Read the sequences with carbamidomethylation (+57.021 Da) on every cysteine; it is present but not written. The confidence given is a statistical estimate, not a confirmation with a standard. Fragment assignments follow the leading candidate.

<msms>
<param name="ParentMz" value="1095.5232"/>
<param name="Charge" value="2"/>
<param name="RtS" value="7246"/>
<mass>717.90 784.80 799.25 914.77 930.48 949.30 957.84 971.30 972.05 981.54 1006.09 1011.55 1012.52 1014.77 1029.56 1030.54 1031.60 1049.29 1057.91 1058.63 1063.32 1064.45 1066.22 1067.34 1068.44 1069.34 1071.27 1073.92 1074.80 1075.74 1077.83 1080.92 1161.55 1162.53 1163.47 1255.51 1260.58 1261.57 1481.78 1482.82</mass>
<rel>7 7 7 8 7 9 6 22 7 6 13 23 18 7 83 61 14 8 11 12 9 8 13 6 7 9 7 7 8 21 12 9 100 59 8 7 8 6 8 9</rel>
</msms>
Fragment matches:
y10 1064.45
y11 +P 1161.55
y12 +V 1260.58
b8 930.48
b9 +V 1029.56
b13 1481.78
b9-H2O 1011.55
b9 13C 1030.54
y11 13C 1162.53
y12 13C 1261.57
b13 13C 1482.82
Suggested sequence: LWTGALCQVPQQVCGESLSG
Confidence: 60%
Measured neutral mass: 2189.032 Da

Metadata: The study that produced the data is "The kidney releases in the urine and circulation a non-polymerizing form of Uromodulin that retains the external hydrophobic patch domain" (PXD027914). Sampled organism(s): Homo sapiens. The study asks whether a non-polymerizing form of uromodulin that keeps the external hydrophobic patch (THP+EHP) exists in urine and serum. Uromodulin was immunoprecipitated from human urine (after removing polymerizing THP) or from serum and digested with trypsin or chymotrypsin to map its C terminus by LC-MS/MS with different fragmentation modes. The sample: method: Orbitrap Fusion Lumos, trypsin digest, CID. Protein digestion was performed with trypsin. The peptide ions were fragmented by CID. Fragments were measured at unit resolution, so match them within 0.5 m/z.